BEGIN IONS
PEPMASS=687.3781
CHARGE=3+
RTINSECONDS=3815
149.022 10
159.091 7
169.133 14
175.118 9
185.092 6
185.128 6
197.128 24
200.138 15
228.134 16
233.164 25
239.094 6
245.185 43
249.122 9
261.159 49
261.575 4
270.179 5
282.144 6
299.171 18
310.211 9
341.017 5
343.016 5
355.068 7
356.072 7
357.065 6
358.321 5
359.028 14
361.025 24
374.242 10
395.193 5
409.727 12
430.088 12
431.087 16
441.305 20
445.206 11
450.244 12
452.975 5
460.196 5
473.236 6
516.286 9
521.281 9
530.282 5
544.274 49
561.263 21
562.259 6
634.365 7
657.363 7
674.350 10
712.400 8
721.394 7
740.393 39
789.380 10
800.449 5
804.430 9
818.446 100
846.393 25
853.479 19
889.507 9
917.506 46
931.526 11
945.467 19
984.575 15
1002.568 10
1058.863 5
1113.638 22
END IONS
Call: (cam)-VAAFDLDGVLALPSIAGAFR (likely)
Observed mass: 2059.112 Da
Peak identities:
| m/z | ion |
|---|---|
| 818.446 | y_8 |
| 846.393 | b_8 |
| 561.263 | b_5 |
| 945.467 | b_9 |
| 299.171 | b_3 |
| 228.134 | b_2 |
| 200.138 | a_2 |
| 450.244 | y_4 |
| 409.727 | y_8(2+) |
| 931.526 | y_9 |
| 1002.568 | y_10 |
| 789.380 | b_7 |
| 674.350 | b_6 |
| 175.118 | y_1 |
| 521.281 | y_5 |
| 634.365 | y_6 |
| 721.394 | y_7 |
| 270.179 | int GVL |

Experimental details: Experimental condition: material: liver. The digestion used trypsin. Peptides were fragmented with HCD.